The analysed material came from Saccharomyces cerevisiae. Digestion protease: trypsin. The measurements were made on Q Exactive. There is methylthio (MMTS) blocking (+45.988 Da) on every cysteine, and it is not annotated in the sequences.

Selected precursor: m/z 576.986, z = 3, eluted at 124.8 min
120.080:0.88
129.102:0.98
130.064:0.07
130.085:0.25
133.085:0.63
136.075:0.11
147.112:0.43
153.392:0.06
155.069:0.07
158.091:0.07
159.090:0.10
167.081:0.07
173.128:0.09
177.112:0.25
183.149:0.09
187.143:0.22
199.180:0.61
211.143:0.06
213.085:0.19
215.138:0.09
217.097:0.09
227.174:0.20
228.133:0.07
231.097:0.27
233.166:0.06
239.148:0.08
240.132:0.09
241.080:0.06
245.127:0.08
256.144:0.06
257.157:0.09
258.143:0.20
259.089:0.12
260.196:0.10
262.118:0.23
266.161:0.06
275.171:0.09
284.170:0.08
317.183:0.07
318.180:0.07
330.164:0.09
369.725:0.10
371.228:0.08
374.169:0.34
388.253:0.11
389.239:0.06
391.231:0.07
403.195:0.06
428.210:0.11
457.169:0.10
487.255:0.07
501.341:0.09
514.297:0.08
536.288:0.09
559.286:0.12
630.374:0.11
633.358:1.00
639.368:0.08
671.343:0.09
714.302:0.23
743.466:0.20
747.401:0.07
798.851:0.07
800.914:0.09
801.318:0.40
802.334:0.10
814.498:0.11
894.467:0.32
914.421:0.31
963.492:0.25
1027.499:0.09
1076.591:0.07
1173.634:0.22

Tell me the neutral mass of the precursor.
1727.936 Da, from (m/z − 1.00728) × 3.

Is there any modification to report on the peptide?
No.

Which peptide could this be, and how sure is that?
1) KPSDKPLCAIELLQK: 99%

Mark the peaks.
129.102 (y1-H2O), 147.112 (y1), 130.085 (y1-NH3), 963.492 (y8), 1173.634 (y10), 743.466 (y6), 258.143 (y2-NH3), 630.374 (y5), 428.210 (b4), 814.498 (y7), 388.253 (y3), 800.914 (y14++), 501.341 (y4), 671.343 (b12++), 257.157 (y2-H2O), 275.171 (y2), 371.228 (y3-NH3), 1076.591 (y9), 318.180 (b6-H2O++)

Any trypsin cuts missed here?
None were missed.